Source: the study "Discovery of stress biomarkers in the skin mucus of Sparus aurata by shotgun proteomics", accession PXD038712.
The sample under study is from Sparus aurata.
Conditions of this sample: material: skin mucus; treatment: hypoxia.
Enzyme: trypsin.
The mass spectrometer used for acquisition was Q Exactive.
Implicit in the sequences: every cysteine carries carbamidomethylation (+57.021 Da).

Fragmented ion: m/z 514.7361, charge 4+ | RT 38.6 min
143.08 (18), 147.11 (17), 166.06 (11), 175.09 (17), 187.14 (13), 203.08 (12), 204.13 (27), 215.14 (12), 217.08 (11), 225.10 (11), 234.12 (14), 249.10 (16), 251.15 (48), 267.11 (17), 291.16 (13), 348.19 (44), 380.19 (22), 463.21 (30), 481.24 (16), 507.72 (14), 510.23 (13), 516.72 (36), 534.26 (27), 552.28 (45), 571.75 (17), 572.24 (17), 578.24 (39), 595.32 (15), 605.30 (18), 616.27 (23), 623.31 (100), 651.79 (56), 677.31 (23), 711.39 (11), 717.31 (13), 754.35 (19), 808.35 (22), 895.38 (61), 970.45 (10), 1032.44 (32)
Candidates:
- LHETAAMAAQHSMVDDGSGK [firm, 99%]
Mods: none; Formula: C83H134N26O31S2; Monoisotopic mass: 2054.9150 Da; Explained intensity: 92%; Cleavages seen: 17 of 19; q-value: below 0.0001; From protein: Scinderin like a (scinla, A0A671V506); Organism: Sparus aurata; Stretches of unproven order: L1-H2, A9-Q10
Identified fragments:
143.08,internal-AA
147.11,y1
175.09,internal-AM-CO
203.08,internal-AM
204.13,y2
225.10,internal-HS
249.10,internal-HE-H2O
251.15,b2
267.11,internal-HE
291.16,y3
348.19,y4
380.19,b3
463.21,y5
481.24,b4
507.72,y10-H2O^2
510.23,parent-H2O^4
516.72,y10^2
534.26,b5-H2O
552.28,b5
571.75,y11-H2O^2
572.24,y11-NH3^2
578.24,y6
595.32,a6
605.30,b6-H2O
616.27,y12^2
623.31,b6
651.79,y13^2
677.31,y7
717.31,y14^2
754.35,b7
808.35,y8
895.38,y9
1032.44,y10